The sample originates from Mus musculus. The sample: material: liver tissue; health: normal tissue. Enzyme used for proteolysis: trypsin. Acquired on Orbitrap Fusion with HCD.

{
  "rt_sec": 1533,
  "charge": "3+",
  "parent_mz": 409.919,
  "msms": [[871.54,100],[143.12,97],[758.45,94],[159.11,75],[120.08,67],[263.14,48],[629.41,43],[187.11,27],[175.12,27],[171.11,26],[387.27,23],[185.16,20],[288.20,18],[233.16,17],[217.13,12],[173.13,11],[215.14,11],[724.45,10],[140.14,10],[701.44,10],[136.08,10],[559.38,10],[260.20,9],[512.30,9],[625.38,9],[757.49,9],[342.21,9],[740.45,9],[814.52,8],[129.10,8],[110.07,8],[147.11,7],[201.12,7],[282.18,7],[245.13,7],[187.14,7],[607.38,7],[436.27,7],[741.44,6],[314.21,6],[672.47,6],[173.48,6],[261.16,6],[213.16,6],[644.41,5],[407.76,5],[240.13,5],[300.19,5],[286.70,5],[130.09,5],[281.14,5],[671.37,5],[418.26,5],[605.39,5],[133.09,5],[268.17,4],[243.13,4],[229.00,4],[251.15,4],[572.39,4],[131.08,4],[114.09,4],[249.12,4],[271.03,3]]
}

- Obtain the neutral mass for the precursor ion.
  Evaluating 3 × (m/z − 1.00728) gives 1226.735 Da.

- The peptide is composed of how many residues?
  A total of 10 residues.

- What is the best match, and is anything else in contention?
  AVSVIEK[+114.0429]VLR (99%)

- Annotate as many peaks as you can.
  {"y6": 871.54, "a2": 143.12, "y5": 758.45, "internal VS-CO": 159.11, "y4": 629.41, "internal VS": 187.11, "y1": 175.12, "b2": 171.11, "y3": 387.27, "internal VI-CO": 185.16, "y2": 288.20, "internal IE-CO": 215.14, "internal K[+114.0429]V": 342.21, "internal SVI-H2O": 282.18, "y6 2+": 436.27, "internal VI": 213.16, "b3-H2O": 240.13, "internal SVI": 300.19, "internal IE": 243.13}

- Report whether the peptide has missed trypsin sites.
  It has none.

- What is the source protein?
  T-cell-specific guanine nucleotide triphosphate-binding protein 1 (Tgtp1, Q62293), residues 41 to 50; the same sequence is also encoded elsewhere (other genes: 3).